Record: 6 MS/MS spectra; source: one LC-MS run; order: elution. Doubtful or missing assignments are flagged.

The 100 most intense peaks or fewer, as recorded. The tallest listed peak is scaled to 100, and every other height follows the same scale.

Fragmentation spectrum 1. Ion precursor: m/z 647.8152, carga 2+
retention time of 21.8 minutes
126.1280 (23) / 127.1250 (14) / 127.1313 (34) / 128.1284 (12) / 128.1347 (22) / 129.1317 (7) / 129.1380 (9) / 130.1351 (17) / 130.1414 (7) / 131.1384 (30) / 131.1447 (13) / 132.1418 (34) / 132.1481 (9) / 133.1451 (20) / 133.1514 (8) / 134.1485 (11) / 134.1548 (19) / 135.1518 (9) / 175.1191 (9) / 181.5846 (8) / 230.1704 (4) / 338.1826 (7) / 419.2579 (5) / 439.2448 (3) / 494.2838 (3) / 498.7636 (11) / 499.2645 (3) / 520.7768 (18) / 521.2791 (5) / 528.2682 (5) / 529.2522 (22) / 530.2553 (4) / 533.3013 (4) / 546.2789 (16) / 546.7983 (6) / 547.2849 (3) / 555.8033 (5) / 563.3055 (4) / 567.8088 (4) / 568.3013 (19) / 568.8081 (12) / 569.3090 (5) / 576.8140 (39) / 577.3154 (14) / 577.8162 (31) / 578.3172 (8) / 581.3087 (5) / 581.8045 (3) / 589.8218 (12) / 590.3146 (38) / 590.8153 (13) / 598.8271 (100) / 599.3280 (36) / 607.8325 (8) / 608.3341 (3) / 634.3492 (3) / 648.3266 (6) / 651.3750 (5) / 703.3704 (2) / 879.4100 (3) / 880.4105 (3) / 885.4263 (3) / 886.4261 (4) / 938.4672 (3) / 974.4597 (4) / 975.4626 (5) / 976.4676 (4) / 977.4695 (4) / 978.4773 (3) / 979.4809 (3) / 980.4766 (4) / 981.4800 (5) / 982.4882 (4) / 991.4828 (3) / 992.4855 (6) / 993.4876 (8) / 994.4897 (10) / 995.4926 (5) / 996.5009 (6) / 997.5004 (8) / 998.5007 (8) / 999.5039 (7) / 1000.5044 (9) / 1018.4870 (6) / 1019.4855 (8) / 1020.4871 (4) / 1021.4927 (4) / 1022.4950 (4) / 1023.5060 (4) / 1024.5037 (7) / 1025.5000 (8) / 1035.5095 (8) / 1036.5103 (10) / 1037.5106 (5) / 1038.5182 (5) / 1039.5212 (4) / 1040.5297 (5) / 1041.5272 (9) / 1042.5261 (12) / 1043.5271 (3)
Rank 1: [TMTpro]-NNTS[Phospho]RYR (0.95)
Modified residues: a TMTpro tag on the N-terminus and phosphorylation on S4 | Formula: C44[13C]7H85N16[15N]2O19P | Calculated monoisotopic mass: 1293.6152 Da | Precursor mass error: +0.5 ppm | Intensity explained: 45%
Annotated peaks:
175.1191 y1
338.1826 y2
494.2838 y3
419.2579 b1
533.3013 b2
634.3492 b3
563.3055 y4-H3PO4
703.3704 b4-H3PO4
598.8271 precursor-H3PO4^2
126.1280 tag reporter
127.1250 tag reporter
127.1313 tag reporter
128.1284 tag reporter
128.1347 tag reporter
129.1317 tag reporter
129.1380 tag reporter
130.1351 tag reporter
130.1414 tag reporter
131.1384 tag reporter
131.1447 tag reporter
132.1418 tag reporter
132.1481 tag reporter
133.1451 tag reporter
133.1514 tag reporter
134.1485 tag reporter
134.1548 tag reporter
135.1518 tag reporter
599.3280 precursor-H3PO4^2 M+1

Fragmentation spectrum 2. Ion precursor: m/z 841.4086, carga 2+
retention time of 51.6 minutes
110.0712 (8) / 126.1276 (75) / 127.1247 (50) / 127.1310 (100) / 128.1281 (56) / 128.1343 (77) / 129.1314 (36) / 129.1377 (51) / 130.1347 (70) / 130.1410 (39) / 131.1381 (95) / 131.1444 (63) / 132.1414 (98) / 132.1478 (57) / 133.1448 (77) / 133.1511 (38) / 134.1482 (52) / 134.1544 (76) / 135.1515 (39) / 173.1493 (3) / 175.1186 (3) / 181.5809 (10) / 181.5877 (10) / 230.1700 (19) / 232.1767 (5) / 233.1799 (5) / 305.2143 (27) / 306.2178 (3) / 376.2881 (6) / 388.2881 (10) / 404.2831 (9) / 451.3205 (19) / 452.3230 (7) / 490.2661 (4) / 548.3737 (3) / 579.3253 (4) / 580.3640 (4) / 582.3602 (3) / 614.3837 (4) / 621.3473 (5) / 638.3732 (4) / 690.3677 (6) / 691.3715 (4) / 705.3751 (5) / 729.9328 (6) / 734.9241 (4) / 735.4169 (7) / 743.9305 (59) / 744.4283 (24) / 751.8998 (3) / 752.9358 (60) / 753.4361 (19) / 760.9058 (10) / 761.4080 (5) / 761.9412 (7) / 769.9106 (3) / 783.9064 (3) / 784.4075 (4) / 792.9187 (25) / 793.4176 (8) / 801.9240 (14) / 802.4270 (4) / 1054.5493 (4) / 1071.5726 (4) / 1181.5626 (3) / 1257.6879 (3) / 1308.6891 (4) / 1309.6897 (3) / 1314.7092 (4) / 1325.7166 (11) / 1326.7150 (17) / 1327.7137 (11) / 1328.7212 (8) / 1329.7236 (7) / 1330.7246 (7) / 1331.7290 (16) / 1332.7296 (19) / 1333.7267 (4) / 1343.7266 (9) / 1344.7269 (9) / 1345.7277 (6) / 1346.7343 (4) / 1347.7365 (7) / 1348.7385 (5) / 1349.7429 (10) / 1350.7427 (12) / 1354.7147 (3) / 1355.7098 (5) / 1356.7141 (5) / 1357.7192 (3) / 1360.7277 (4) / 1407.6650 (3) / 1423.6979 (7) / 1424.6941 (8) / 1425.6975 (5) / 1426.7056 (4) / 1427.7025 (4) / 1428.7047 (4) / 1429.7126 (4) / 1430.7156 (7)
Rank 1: [TMTpro]-VGEDS[Phospho]NNMK[TMTpro] (0.90)
Modified residues: a TMTpro tag on the N-terminus, phosphorylation on S5 and a TMTpro tag on K9 | Formula: C54[13C]14H115N14[15N]4O26PS | Calculated monoisotopic mass: 1680.8039 Da | Precursor mass error: -0.8 ppm | Intensity explained: 66%
Annotated peaks:
451.3205 y1
582.3602 y2
404.2831 b1
705.3751 b4
376.2881 a1
305.2143 cleaved tag
126.1276 tag reporter
127.1247 tag reporter
127.1310 tag reporter
128.1281 tag reporter
128.1343 tag reporter
129.1314 tag reporter
129.1377 tag reporter
130.1347 tag reporter
130.1410 tag reporter
131.1381 tag reporter
131.1444 tag reporter
132.1414 tag reporter
132.1478 tag reporter
133.1448 tag reporter
133.1511 tag reporter
134.1482 tag reporter
134.1544 tag reporter
135.1515 tag reporter
306.2178 cleaved tag M+1
452.3230 y1 M+1

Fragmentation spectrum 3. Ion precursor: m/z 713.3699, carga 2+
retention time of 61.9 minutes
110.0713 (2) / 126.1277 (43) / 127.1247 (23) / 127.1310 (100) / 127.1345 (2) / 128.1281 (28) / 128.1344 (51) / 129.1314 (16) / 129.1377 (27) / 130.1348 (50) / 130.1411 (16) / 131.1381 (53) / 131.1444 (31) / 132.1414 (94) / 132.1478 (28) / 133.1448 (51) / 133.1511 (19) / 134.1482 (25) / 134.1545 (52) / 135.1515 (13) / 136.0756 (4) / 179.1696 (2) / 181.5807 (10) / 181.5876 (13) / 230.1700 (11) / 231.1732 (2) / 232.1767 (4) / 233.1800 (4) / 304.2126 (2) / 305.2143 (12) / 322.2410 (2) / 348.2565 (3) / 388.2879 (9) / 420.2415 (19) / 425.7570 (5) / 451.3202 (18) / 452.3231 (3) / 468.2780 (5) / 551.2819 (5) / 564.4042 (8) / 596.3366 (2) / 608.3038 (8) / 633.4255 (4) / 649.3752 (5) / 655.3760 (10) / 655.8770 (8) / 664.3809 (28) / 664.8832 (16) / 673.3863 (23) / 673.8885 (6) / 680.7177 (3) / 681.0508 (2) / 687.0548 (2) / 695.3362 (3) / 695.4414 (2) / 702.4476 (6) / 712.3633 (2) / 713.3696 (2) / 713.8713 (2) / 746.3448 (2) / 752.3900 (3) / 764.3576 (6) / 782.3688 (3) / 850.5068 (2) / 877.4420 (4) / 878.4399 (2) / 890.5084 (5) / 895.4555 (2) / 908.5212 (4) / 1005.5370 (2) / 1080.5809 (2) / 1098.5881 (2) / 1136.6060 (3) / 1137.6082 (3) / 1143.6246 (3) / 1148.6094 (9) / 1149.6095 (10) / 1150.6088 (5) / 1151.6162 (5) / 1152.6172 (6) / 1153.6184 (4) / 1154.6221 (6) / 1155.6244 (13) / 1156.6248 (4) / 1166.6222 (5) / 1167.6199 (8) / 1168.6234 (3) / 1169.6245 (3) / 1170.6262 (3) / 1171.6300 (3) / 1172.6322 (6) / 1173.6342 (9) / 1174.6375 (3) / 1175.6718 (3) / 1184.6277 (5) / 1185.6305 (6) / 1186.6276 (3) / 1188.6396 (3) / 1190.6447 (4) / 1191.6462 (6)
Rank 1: [TMTpro]-DMGSS[Phospho]LK[TMTpro] (0.98)
Modified residues: a TMTpro tag on the N-terminus, phosphorylation on S5 and a TMTpro tag on K7 | Formula: C45[13C]14H103N10[15N]4O21PS | Calculated monoisotopic mass: 1424.7232 Da | Precursor mass error: +1.5 ppm | Intensity explained: 73%
Annotated peaks:
451.3202 y1
564.4042 y2
420.2415 b1
551.2819 b2
608.3038 b3
695.3362 b4
633.4255 y3-H3PO4
908.5212 y6-H3PO4
764.3576 b5-H3PO4
877.4420 b6-H3PO4
664.3809 precursor-H3PO4^2
713.3696 precursor^2
305.2143 cleaved tag
126.1277 tag reporter
127.1247 tag reporter
127.1310 tag reporter
127.1345 tag reporter
128.1281 tag reporter
128.1344 tag reporter
129.1314 tag reporter
129.1377 tag reporter
130.1348 tag reporter
130.1411 tag reporter
131.1381 tag reporter
131.1444 tag reporter
132.1414 tag reporter
132.1478 tag reporter
133.1448 tag reporter
133.1511 tag reporter
134.1482 tag reporter
134.1545 tag reporter
135.1515 tag reporter
452.3231 y1 M+1
664.8832 precursor-H3PO4^2 M+1
713.8713 precursor^2 M+1
878.4399 b6-H3PO4 M+1

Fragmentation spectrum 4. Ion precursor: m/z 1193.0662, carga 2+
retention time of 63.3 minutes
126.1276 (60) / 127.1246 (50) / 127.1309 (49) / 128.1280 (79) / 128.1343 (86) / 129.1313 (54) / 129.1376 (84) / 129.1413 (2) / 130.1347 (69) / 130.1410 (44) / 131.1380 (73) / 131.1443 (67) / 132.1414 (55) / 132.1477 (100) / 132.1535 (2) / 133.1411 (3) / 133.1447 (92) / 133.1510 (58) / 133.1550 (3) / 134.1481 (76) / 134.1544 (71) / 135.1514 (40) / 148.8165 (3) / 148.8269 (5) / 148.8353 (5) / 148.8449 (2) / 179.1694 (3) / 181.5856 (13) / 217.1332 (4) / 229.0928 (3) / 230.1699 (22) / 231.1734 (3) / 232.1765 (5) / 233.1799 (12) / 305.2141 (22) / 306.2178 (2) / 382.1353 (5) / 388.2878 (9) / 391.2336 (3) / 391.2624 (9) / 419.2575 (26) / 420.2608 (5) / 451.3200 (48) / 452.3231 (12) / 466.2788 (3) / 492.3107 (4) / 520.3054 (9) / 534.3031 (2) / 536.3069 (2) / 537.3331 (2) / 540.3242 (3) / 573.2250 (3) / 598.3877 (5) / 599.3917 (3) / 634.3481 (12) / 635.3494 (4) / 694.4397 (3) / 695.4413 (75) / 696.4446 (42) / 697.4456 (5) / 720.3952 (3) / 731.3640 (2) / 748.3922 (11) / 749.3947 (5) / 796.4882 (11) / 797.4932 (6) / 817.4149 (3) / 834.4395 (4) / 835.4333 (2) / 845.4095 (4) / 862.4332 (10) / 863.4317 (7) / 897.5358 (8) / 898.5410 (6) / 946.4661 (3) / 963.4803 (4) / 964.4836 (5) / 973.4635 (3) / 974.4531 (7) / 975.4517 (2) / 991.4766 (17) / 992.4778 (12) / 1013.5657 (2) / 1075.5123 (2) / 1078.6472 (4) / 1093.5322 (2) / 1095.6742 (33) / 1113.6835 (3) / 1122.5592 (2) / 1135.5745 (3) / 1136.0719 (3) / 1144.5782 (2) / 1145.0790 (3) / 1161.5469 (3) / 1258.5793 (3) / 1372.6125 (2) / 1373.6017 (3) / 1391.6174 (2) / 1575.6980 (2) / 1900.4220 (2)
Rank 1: [TMTpro]-NTNNNETS[Phospho]NDTTPFK[TMTpro] (0.55); or [TMTpro]-NTNNNET[Phospho]SNDTTPFK[TMTpro] (0.45)
The fragments leave the site open.
Annotated peaks under the best match:
451.3200 y1
598.3877 y2
695.4413 y3
796.4882 y4
897.5358 y5
419.2575 b1
520.3054 b2
634.3481 b3
748.3922 b4
862.4332 b5
991.4766 b6
731.3640 b4-NH3
845.4095 b5-NH3
973.4635 b6-H2O
974.4531 b6-NH3
1161.5469 b8-H3PO4
391.2624 a1
492.3107 a2
720.3952 a4
834.4395 a5
963.4803 a6
229.0928 int. NN
305.2141 cleaved tag
126.1276 tag reporter
127.1246 tag reporter
127.1309 tag reporter
128.1280 tag reporter
128.1343 tag reporter
129.1313 tag reporter
129.1376 tag reporter
129.1413 tag reporter
130.1347 tag reporter
130.1410 tag reporter
131.1380 tag reporter
131.1443 tag reporter
132.1414 tag reporter
132.1477 tag reporter
132.1535 tag reporter
133.1411 tag reporter
133.1447 tag reporter
133.1510 tag reporter
133.1550 tag reporter
134.1481 tag reporter
134.1544 tag reporter
135.1514 tag reporter
306.2178 cleaved tag M+1
420.2608 b1 M+1
452.3231 y1 M+1
599.3917 y2 M+1
635.3494 b3 M+1
696.4446 y3 M+1
697.4456 y3 M+2
749.3947 b4 M+1
797.4932 y4 M+1
863.4317 b5 M+1
898.5410 y5 M+1
964.4836 a6 M+1
975.4517 b6-NH3 M+1
992.4778 b6 M+1

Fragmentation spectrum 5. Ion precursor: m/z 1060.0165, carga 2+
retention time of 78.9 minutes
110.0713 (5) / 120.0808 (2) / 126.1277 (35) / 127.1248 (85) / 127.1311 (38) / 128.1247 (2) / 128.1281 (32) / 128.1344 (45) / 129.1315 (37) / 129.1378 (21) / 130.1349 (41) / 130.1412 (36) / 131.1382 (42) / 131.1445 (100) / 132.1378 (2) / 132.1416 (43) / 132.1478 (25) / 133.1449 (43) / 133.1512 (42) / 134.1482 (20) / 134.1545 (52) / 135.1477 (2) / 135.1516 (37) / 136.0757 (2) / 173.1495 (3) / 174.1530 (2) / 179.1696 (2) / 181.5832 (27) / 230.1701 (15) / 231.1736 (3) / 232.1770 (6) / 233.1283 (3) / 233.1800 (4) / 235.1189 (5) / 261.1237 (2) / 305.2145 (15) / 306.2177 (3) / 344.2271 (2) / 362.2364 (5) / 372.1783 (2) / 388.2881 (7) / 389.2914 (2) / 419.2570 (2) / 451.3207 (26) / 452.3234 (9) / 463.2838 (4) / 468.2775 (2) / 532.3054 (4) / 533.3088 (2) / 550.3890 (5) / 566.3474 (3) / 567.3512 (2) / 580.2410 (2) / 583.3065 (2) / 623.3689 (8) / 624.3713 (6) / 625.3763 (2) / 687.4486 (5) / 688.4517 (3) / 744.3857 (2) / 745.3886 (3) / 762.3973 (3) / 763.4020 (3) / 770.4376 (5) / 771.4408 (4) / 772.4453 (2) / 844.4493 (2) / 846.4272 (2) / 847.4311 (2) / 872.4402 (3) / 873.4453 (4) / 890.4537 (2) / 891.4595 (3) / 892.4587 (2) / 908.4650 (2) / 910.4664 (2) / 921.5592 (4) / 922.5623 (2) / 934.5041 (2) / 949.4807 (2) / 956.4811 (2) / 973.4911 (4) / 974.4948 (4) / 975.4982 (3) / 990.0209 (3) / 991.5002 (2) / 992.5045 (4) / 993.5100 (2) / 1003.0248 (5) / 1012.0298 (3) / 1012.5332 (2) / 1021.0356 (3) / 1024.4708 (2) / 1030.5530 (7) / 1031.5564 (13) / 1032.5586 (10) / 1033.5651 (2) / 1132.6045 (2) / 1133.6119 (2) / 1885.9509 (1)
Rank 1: [TMTpro]-GTSTEQT[Phospho]PYFGDK[TMTpro] (0.80); or [TMTpro]-GTS[Phospho]TEQTPYFGDK[TMTpro] (0.15); or [TMTpro]-GTST[Phospho]EQTPYFGDK[TMTpro] (0.05)
The fragments leave the site open.
Annotated peaks under the best match:
451.3207 y1
566.3474 y2
623.3689 y3
770.4376 y4
1030.5530 y6
362.2364 b1
463.2838 b2
908.4650 b6
532.3054 b3-H2O
762.3973 b5-H2O
890.4537 b6-H2O
991.5002 b7-H3PO4
580.2410 int. PYFGD
120.0808 Imm-F
136.0757 Imm-Y
305.2145 cleaved tag
126.1277 tag reporter
127.1248 tag reporter
127.1311 tag reporter
128.1247 tag reporter
128.1281 tag reporter
128.1344 tag reporter
129.1315 tag reporter
129.1378 tag reporter
130.1349 tag reporter
130.1412 tag reporter
131.1382 tag reporter
131.1445 tag reporter
132.1378 tag reporter
132.1416 tag reporter
132.1478 tag reporter
133.1449 tag reporter
133.1512 tag reporter
134.1482 tag reporter
134.1545 tag reporter
135.1477 tag reporter
135.1516 tag reporter
306.2177 cleaved tag M+1
452.3234 y1 M+1
533.3088 b3-H2O M+1
567.3512 y2 M+1
624.3713 y3 M+1
625.3763 y3 M+2
763.4020 b5-H2O M+1
771.4408 y4 M+1
772.4453 y4 M+2

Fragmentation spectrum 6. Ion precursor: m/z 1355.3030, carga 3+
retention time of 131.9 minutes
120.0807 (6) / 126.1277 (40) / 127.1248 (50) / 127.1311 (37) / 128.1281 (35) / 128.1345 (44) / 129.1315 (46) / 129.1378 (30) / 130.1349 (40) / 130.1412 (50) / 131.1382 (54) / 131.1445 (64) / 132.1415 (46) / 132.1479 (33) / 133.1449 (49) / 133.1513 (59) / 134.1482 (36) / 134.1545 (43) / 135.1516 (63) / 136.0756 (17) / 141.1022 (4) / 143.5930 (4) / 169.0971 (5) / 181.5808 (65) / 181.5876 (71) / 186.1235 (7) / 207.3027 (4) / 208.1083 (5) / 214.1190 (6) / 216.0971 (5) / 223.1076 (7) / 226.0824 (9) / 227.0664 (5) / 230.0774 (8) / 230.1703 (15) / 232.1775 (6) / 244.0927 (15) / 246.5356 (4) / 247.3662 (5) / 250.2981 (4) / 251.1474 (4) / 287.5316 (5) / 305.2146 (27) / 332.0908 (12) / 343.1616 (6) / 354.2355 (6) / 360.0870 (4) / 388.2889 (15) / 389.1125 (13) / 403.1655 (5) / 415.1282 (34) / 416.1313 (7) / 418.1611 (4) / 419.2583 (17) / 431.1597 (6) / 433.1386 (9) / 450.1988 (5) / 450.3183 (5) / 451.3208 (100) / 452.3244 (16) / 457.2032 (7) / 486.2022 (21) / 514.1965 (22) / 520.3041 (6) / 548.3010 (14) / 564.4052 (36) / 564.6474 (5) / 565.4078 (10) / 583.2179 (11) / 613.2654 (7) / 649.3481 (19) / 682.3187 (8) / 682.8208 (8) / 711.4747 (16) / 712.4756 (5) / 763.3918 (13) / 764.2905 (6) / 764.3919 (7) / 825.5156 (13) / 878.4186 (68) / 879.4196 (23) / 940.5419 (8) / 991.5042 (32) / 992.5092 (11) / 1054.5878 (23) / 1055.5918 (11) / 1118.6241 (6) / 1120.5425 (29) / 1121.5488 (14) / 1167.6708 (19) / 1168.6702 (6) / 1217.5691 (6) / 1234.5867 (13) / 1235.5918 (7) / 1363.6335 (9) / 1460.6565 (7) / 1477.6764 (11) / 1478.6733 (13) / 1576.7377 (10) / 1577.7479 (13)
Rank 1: [TMTpro]-NETNDLENENVVTSM[Oxidation]DVS[Phospho]YENVLNDNFIK[TMTpro] (0.35); or [TMTpro]-NETNDLENENVVTS[Phospho]M[Oxidation]DVSYENVLNDNFIK[TMTpro] (0.35); or [TMTpro]-NETNDLENENVVT[Phospho]SM[Oxidation]DVSYENVLNDNFIK[TMTpro] (0.20); or [TMTpro]-NETNDLENENVVTSM[Oxidation]DVSY[Phospho]ENVLNDNFIK[TMTpro] (0.10)
The fragments leave the site open.
Annotated peaks under the best match:
451.3208 y1
564.4052 y2
711.4747 y3
825.5156 y4
940.5419 y5
1054.5878 y6
1167.6708 y7
419.2583 b1
548.3010 b2
649.3481 b3
763.3918 b4
878.4186 b5
991.5042 b6
1120.5425 b7
1234.5867 b8
1363.6335 b9
1477.6764 b10
1576.7377 b11
1217.5691 b8-NH3
1460.6565 b10-NH3
520.3041 a2
186.1235 int. NV-CO
214.1190 int. NV
216.0971 int. TN
226.0824 int. EN-H2O
230.0774 int. ND
244.0927 int. EN
343.1616 int. NDL
457.2032 int. NENV
120.0807 Imm-F
136.0756 Imm-Y
305.2146 cleaved tag
126.1277 tag reporter
127.1248 tag reporter
127.1311 tag reporter
128.1281 tag reporter
128.1345 tag reporter
129.1315 tag reporter
129.1378 tag reporter
130.1349 tag reporter
130.1412 tag reporter
131.1382 tag reporter
131.1445 tag reporter
132.1415 tag reporter
132.1479 tag reporter
133.1449 tag reporter
133.1513 tag reporter
134.1482 tag reporter
134.1545 tag reporter
135.1516 tag reporter
452.3244 y1 M+1
565.4078 y2 M+1
712.4756 y3 M+1
764.3919 b4 M+1
879.4196 b5 M+1
992.5092 b6 M+1
1055.5918 y6 M+1
1121.5488 b7 M+1
1168.6702 y7 M+1
1235.5918 b8 M+1
1478.6733 b10 M+1
1577.7479 b11 M+1

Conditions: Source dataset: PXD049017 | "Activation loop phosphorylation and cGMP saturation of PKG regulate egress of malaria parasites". Organism of origin: Plasmodium falciparum 3D7. Cleaved with trypsin. Instrument: Orbitrap Eclipse, HCD.